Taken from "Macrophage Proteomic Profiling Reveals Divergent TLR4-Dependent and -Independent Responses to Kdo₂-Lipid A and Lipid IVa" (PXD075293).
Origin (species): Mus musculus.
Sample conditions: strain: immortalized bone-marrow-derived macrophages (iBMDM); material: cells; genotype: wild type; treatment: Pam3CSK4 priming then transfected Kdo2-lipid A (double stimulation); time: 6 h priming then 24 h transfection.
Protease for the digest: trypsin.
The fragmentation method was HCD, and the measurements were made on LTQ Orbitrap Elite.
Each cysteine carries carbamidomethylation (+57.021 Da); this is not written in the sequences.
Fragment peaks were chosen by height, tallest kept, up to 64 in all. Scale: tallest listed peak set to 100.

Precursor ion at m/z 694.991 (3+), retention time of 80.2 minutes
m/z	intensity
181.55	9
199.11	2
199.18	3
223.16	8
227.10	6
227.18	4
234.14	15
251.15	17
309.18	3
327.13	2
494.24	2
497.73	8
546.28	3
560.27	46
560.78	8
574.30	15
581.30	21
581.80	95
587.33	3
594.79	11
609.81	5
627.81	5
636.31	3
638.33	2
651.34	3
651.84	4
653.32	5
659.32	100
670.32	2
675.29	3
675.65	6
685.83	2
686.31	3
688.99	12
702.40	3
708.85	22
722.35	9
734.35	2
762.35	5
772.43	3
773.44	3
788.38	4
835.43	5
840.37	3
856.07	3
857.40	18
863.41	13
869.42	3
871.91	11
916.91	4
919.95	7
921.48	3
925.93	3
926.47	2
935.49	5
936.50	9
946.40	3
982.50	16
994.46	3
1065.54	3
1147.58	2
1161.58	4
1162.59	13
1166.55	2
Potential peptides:
* HLNEIDLFH[Oxidation]CIDPNDSK: 90%
Mods: oxidation on H9; Formula: C89H135N25O31S; Theoretical neutral mass: 2081.9477 Da; Share of listed intensity explained: 24%; Protein: Prostaglandin E synthase 3 (Ptges3, Q9R0Q7); Position in protein: 49-65; Neutral mass: 2081.951 Da
Assigned peaks:
181.55	9	?
199.11	2	?
199.18	3	?
223.16	8	a(2)
227.10	6	?
227.18	4	?
234.14	15	y(2)
251.15	17	b(2)
309.18	3	?
327.13	2	internal DPN
494.24	2	b(4)
497.73	8	?
546.28	3	?
560.27	46	y(5)
560.78	8	?
574.30	15	?
581.30	21	?
581.80	95	?
587.33	3	?
594.79	11	?
609.81	5	?
627.81	5	?
636.31	3	?
638.33	2	?
651.34	3	?
651.84	4	?
653.32	5	?
659.32	100	?
670.32	2	?
675.29	3	y(6)
675.65	6	?
685.83	2	?
686.31	3	?
688.99	12	p-H2O+++
702.40	3	?
708.85	22	?
722.35	9	b(6)
734.35	2	?
762.35	5	b(12)++
772.43	3	?
773.44	3	?
788.38	4	y(7)
835.43	5	b(7)
840.37	3	?
856.07	3	?
857.40	18	?
863.41	13	?
869.42	3	?
871.91	11	?
916.91	4	y(15)++
919.95	7	?
921.48	3	?
925.93	3	?
926.47	2	?
935.49	5	?
936.50	9	?
946.40	3	?
982.50	16	b(8)
994.46	3	?
1065.54	3	?
1147.58	2	?
1161.58	4	?
1162.59	13	?
1166.55	2	?